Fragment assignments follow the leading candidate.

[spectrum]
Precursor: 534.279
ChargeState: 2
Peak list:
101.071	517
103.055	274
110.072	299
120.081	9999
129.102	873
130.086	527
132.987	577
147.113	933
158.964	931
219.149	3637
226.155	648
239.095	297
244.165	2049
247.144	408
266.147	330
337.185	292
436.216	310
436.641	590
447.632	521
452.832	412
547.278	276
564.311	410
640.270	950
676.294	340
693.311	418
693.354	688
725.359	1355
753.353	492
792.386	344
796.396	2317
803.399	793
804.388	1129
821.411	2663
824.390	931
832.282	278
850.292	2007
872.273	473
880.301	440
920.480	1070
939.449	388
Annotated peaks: y1 +K = 147.113, y2 +P = 244.165, y6 = 693.354, y7 +Q = 821.411, y8 +V = 920.480, b2 +FV = 247.144, b5 +QE(+21.98)N = 640.270, b6 +L = 753.353, b7 +A = 824.390, y1-H2O = 129.102, y1-NH3 = 130.086, y2-H2O = 226.155, y7-H2O = 803.399, y7-NH3 = 804.388, a2 = 219.149, a6 = 725.359, a7 = 796.396, Q immonium = 101.071, F immonium = 120.081
Candidate: FVQENLAPK, carrying a sodium ion in place of a proton (+21.982 Da) at an undetermined site [90%]
From protein: Isovaleryl-CoA dehydrogenase, mitochondrial (Ivd, P12007) | Residues: 57-65 | Species: Rattus norvegicus | Neutral mass: 1066.543 Da

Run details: Origin (species): Rattus norvegicus. The sample: method: nanoLC-MS/MS, data-dependent acquisition, label-free. Protease used: trypsin.